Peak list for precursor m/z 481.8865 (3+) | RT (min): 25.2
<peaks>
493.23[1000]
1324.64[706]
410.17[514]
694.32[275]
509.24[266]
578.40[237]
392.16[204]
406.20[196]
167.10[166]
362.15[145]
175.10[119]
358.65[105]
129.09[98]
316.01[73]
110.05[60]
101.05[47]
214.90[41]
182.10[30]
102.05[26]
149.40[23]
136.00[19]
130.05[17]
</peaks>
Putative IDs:
#1 [Carbamidomethyl]-HSQVGQEQSSGSR, 25%
#2 H[Carbamidomethyl]SQVGQEQSSGSR, 10%
#3 something else, 65%
Fragment annotation (first sequence):
- y5, 493.23
- b3, 410.17
- b6, 694.32
- b4, 509.24
- y4, 406.20

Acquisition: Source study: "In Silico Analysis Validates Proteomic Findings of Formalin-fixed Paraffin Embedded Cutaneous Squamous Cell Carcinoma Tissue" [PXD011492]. Material from Homo sapiens was analysed. Recorded for this sample: material: skin tissue, formalin-fixed paraffin-embedded, laser-capture microdissected; clinical group: normal skin. The digesting enzyme was trypsin. The peptides were measured on LTQ Orbitrap.